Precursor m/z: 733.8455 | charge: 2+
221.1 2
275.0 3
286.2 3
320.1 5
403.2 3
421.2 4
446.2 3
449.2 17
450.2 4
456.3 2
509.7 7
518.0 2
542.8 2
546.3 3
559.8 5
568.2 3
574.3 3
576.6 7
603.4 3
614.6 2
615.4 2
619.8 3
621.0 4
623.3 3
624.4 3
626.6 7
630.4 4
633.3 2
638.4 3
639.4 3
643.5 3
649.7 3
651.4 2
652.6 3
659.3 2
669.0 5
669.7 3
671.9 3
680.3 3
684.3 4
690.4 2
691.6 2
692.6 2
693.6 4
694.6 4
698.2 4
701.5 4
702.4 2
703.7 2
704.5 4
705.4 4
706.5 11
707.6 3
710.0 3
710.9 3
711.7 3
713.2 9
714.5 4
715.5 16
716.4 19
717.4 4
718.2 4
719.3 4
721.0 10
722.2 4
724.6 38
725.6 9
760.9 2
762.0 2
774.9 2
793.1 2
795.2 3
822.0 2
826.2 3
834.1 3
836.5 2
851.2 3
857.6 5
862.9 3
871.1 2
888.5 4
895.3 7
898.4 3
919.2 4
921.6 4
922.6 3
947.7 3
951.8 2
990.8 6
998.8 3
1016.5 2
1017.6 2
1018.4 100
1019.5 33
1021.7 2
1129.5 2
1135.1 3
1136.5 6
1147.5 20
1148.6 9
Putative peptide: YGVEPSEC[+57.0215]VDLAK
Posterior probability: 0.99
Modifications: carbamidomethylation on C8 | Backbone bonds with an ion: 8 of 12 | Source protein: Pyridoxal phosphate homeostasis protein (KP509_28G039400, A0A8T2RCM5) | Location: 166-178 | Precursor neutral mass: 1465.676 Da
Peak annotations: 221.1 is b2; 320.1 is b3; 421.2 is a4; 446.2 is y4; 449.2 is b4; 450.2 is b4 M+1; 546.3 is b5; 633.3 is b6; 705.4 is y6; 724.6 is p-18^2+; 1018.4 is y9; 1019.5 is y9 M+1; 1129.5 is y10-18; 1136.5 is b10; 1147.5 is y10; 1148.6 is y10 M+1

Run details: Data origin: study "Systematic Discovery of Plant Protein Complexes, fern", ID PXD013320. Source species: Ceratopteris richardii. Digestion was done with trypsin. These spectra were measured on Orbitrap Fusion. Fragments were measured at unit resolution, so match them within 0.5 m/z.